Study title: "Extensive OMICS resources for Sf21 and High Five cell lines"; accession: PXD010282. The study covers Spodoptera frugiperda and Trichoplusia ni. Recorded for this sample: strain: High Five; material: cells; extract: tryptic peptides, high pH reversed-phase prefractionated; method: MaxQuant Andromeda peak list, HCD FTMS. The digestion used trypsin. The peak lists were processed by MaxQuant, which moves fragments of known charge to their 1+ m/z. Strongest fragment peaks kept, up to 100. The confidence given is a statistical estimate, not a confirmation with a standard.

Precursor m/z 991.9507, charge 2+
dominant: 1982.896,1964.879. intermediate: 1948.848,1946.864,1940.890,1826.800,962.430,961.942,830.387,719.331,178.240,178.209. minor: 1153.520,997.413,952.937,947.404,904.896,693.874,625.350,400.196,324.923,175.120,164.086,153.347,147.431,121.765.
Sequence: [+42.0106]-SNRPAFDYRDESQAER, very likely
PTMs: acetylation on the N-terminus; Molecular formula: C82H123N27O31; Monoisotopic mass: 1981.8878 Da; Precursor error: -0.5 ppm; Explained intensity: 39%; Bond coverage: 4 of 15; Order not fixed by the main ion series: S1-R3, P4-D7, Y8-D10, E11-E15
Interpreted peaks:
1982.896	precursor
830.387	b7
719.331	y6
400.196	b3
1153.520	y9
904.896	b15^2+
175.120	y1